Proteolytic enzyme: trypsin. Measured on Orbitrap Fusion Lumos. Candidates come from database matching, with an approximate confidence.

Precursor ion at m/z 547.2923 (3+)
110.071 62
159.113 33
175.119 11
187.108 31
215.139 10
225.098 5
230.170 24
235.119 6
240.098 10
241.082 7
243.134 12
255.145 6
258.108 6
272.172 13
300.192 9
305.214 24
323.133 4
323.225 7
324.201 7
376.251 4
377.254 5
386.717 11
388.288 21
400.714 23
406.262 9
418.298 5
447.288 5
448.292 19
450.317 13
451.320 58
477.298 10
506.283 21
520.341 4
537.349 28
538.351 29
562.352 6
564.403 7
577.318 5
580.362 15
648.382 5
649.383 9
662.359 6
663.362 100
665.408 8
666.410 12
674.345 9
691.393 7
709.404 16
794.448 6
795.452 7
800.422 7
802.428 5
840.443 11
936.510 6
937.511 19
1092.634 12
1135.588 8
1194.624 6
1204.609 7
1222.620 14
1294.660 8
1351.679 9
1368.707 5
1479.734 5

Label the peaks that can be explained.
{"110.071": "immonium H", "258.108": "internal-AAD", "305.214": "intact tag", "400.714": "b5 2+", "406.262": "b1", "451.320": "y1", "477.298": "b2", "520.341": "a3", "562.352": "y2-H2O", "580.362": "y2", "663.362": "b4", "691.393": "y3-H2O", "709.404": "y3", "800.422": "b5", "840.443": "y4"}

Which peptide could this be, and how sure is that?
* [+304.2071]-TAADHMEEK[+304.2071] [near certain]